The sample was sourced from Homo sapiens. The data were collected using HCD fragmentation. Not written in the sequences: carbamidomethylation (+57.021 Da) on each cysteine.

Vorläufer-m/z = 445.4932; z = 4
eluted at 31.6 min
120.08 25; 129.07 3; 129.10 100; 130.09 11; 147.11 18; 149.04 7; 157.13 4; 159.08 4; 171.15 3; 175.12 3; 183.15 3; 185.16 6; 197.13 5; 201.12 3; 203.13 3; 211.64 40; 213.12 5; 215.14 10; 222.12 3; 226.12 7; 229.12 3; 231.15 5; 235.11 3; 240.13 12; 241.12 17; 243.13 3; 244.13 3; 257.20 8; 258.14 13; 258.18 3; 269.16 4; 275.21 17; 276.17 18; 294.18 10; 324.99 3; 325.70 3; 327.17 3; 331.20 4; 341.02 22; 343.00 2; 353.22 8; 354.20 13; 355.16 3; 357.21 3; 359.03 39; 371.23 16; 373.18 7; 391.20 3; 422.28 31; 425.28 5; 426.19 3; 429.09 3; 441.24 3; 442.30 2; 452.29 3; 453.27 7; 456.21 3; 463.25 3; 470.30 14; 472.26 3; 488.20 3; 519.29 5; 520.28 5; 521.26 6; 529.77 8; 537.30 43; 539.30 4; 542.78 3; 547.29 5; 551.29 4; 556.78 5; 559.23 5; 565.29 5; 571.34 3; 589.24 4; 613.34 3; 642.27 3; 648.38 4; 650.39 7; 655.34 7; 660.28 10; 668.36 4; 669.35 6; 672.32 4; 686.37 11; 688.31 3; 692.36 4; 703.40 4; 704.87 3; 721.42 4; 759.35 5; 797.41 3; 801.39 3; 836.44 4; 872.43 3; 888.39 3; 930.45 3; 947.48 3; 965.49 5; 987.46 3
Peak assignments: y(1)+ at 147.11, y(2)+ at 275.21, y(3)+ at 422.28, y(3)++ at 211.64, y(4)+ at 537.30, y(4)++ at 269.16, y(5)+ at 650.39, y(5)++ at 325.70, y(6)+ at 721.42, y(7)+ at 836.44, y(8)+ at 965.49, y(9)++ at 547.29, y(11)++ at 655.34, y(12)++ at 704.87, b(2)+ at 258.14, b(3)+ at 371.23, b(4)+ at 470.30, b(5)+ at 571.34, b(6)+ at 686.37, b(8)++ at 472.26, b(9)++ at 529.77, b(10)++ at 565.29, y(1)-H2O+ at 129.10, y(1)-NH3+ at 130.09, y(2)-H2O+ at 257.20, y(2)-NH3+ at 258.18, y(3)-NH3++ at 203.13, y(4)-H2O+ at 519.29, y(4)-NH3+ at 520.28, y(8)-H2O+ at 947.48, b(2)-H2O+ at 240.13, b(2)-NH3+ at 241.12, b(3)-H2O+ at 353.22, b(3)-NH3+ at 354.20, b(4)-H2O+ at 452.29, b(4)-NH3+ at 453.27, b(6)-H2O+ at 668.36, b(6)-NH3+ at 669.35, b(8)-H2O++ at 463.25, b(9)-NH3++ at 521.26, b(10)-NH3++ at 556.78, a(4)+ at 442.30, prec-NH3++++ at 441.24, internal-VT at 201.12, internal-EI-CO at 215.14, internal-LD at 229.12, internal-EI at 243.13, internal-DK at 244.13, internal-FK at 276.17, internal-DFK at 391.20, internal-DKQ[+0.9840]D at 488.20, immonium F at 120.08
ID: KEIVTDKQ[+0.9840]DALDFKK
Estimated probability: 99%
Close rivals: nothing close
Elemental formula: C79H131N19O27; Matched intensity: 70%; Bond coverage: 13 of 14; Protein's organism: Homo sapiens; Measured neutral mass: 1777.944 Da; Order not fixed by the main ion series: K1-E2